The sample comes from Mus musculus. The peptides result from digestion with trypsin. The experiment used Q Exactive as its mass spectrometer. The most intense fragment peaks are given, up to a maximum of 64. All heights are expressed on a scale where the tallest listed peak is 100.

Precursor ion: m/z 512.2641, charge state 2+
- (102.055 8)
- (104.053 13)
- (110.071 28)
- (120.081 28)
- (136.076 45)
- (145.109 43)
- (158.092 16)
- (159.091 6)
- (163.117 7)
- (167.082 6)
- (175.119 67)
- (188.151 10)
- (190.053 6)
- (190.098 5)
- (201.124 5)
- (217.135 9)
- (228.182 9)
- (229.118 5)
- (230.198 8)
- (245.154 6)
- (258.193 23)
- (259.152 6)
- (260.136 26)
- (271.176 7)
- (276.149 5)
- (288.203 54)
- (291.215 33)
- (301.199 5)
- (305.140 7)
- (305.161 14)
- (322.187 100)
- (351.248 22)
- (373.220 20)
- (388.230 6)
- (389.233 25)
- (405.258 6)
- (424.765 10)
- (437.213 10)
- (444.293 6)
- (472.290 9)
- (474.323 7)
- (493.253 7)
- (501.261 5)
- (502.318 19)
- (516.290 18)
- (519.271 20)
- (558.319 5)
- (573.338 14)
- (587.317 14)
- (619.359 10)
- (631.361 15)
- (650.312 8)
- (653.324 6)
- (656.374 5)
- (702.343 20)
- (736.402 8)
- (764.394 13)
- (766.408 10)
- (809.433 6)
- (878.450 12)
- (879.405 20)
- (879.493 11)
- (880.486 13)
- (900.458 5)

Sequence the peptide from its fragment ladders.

Precursor m/z = 512.2641, charge = 2+, neutral mass = 1022.514 Da.

For the y series, read from the C-terminus and start from water plus a proton (19.018):
y1 175.119: +156.101 = R
y2 322.187: +147.068 = F
y3 437.213: +115.026 = D
y? 764.394: +327.181 = a gap of unknown composition
Step from the final y ion to the whole peptide (MH+): 259.13 = D with the terminal +144.10

Start at 1.007 (a proton) and follow the b series from the N-terminus:
b1 260.136: +259.129 = D with the terminal +144.10
b2 373.220: +113.084 = L/I
b3 472.290: +99.070 = V
b4 587.317: +115.027 = D
b5 702.343: +115.026 = D
The whole peptide (MH+ - H2O) lies 303.17 above the last b ion, matching perhaps F + R (order unknown)

Answer: the peptide is [iTRAQ4plex]-DLVDDFR, with calculated mass 1022.515 Da. The masses do not tell L from I, so that choice is not read from the ladders.

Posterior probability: 99%
Peaks accounted for:
| m/z | ion |
|---|---|
| 322.187 | y2 |
| 175.119 | y1 |
| 145.109 | cleaved tag |
| 120.081 | imm. F |
| 260.136 | b1 |
| 702.343 | b5 |
| 373.220 | b2 |
| 158.092 | y1-NH3 |
| 587.317 | b4 |
| 305.161 | y2-NH3 |
| 764.394 | y6 |
| 437.213 | y3 |
| 472.290 | b3 |
| 444.293 | a3 |